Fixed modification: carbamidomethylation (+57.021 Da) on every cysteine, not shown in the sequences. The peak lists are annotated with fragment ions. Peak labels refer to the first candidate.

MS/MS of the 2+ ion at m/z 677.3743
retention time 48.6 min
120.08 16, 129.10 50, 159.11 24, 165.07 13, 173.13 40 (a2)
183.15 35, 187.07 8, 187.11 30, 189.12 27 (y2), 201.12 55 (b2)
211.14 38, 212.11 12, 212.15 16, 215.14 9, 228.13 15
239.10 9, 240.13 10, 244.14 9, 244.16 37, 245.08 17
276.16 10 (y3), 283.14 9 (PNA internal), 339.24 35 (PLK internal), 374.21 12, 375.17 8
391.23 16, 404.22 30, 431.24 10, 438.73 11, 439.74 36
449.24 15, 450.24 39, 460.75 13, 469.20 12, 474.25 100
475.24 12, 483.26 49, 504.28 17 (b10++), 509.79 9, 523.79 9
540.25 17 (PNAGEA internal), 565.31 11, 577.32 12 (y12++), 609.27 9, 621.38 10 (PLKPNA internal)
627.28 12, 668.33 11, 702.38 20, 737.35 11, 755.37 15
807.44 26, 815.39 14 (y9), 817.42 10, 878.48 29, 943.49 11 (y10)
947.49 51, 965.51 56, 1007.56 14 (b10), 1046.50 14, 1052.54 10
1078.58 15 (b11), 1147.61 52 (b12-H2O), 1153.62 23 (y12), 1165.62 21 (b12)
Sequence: LSPLKPNAGEASVA
ID confidence: fair
Runners-up: none

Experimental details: The sample under study is from Danio rerio. Conditions of this sample: material: gut; genotype: wild type. Proteins were proteolysed with trypsin. MS/MS on Orbitrap Exploris 480, fragmentation by HCD.